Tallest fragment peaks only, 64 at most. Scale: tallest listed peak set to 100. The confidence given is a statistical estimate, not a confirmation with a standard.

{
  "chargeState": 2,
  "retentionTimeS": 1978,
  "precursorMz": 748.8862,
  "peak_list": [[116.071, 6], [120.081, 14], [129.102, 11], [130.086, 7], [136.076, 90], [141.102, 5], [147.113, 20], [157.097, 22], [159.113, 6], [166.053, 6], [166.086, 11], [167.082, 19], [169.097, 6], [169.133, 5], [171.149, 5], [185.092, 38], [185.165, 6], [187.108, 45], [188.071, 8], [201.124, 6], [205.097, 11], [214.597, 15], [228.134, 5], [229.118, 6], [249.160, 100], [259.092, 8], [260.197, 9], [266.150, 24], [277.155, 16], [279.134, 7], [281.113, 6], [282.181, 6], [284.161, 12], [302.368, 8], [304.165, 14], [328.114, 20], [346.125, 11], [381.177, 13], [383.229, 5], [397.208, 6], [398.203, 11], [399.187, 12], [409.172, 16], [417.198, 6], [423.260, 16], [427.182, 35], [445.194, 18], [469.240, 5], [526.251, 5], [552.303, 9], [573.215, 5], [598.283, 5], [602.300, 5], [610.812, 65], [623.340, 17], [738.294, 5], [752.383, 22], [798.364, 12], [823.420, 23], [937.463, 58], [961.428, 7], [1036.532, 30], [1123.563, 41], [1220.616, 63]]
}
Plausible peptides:
#1 YLPSVNAQ[+0.9840]AEYLK (prob. 0.99)
Molecular formula: C69H105N15O22; Precursor error: +1.3 ppm; Share of listed intensity explained: 70%; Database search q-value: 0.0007; Protein's organism: Legionella pneumophila
What each peak is:
mz,ion
129.102,y1-H2O
130.086,y1-NH3
136.076,imm Y
147.113,y1
157.097,PS-CO internal
159.113,SV-CO internal
167.082,PS-H2O internal
169.097,SV-H2O internal
185.092,PS internal
187.108,SV internal
249.160,a2
260.197,y2
266.150,PSV-H2O internal
277.155,b2
284.161,PSV internal
398.203,PSVN internal
423.260,y3
469.240,y8++
552.303,y4
598.283,PSVNAQ[+0.9840] internal
602.300,y11-NH3++
610.812,y11++
623.340,y5
752.383,y6
823.420,y7
937.463,y8
1036.532,y9
1123.563,y10
1220.616,y11

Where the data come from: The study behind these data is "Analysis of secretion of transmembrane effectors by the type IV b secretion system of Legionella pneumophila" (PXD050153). The sample originates from Legionella pneumophila. Digestion protease: trypsin. Note that the data were acquired on Q Exactive with HCD fragmentation.